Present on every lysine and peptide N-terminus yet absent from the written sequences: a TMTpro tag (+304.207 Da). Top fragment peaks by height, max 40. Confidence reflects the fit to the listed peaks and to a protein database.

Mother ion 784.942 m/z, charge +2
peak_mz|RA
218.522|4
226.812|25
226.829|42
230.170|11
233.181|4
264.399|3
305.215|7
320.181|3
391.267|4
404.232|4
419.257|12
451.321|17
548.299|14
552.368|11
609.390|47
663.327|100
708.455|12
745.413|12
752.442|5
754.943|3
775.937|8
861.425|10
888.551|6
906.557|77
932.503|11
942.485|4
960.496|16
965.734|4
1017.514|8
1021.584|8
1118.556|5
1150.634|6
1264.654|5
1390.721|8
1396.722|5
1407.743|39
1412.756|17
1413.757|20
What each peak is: 451.321 y1; 552.368 y2; 609.390 y3; 708.455 y4; 906.557 y6; 1021.584 y7; 1150.634 y8; 419.257 b1; 548.299 b2; 663.327 b3; 861.425 b5; 960.496 b6; 1017.514 b7; 1118.556 b8; 888.551 y6-H2O; 942.485 b6-H2O; 932.503 a6; 775.937 precursor-H2O++; 305.215 intact tag
Peptide call: NEDPTVGTK (0.99)
Formula: C55[13C]14H115N13[15N]4O23
Theoretical neutral mass: 1567.8703 Da
Intensity explained: 63%
Bonds covered: 7 of 8

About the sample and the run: Sample organism: Bdellovibrio bacteriovorus HD100. Sample conditions: strain: HD100 and K-12 MG1655; material: cell pellet; genotype: wild type; medium: Ca/HEPES buffer. Proteins were subjected to digestion with trypsin. Acquired on Orbitrap Fusion Lumos.